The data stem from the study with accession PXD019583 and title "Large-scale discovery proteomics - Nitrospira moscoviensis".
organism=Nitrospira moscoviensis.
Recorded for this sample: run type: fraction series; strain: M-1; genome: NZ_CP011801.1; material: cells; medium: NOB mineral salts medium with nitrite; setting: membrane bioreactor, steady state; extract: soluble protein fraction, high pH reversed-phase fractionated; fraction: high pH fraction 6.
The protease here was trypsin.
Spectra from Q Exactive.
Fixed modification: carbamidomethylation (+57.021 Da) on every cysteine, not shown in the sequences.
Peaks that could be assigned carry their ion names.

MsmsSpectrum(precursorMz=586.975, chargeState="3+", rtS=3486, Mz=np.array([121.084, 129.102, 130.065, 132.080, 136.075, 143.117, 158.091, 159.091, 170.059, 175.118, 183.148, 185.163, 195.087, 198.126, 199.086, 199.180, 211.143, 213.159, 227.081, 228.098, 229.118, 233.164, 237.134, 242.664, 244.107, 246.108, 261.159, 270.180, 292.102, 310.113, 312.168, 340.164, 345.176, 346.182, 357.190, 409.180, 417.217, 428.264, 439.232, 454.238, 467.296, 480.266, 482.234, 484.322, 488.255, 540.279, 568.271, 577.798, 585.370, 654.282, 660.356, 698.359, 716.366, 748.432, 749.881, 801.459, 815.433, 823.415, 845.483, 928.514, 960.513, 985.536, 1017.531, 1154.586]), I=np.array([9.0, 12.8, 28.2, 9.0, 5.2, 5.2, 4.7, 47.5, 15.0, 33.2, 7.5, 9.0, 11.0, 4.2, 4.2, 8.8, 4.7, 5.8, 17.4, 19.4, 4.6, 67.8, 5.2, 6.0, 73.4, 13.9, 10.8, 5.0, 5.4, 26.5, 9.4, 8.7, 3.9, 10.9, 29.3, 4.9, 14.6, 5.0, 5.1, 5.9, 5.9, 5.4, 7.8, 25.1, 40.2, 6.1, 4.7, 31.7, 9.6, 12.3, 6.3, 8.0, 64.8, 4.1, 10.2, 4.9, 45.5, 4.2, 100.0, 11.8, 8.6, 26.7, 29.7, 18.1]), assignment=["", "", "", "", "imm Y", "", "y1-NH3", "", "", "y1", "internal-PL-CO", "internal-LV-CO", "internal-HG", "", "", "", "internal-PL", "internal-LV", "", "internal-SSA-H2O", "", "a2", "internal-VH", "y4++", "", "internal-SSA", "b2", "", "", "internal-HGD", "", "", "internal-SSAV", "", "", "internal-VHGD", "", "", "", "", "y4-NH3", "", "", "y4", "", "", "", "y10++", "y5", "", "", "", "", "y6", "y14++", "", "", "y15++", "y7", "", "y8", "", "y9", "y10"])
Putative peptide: LFSSAVHGDPYTPLVR
Conf.: secure, 99%
PTMs: none; Species: Nitrospira moscoviensis; Measured neutral mass: 1757.903 Da; Order taken from the database: S3-V6, P13-V15
Likely interfering peptide: WGLVEVAAGNR, 2+, precursor 586.31. Ions: 244.107 b2; 346.182 y3; 357.190 b3; 417.217 y4; 488.255 y5; 716.366 y7; 815.433 y8; 928.514 y9; 985.536 y10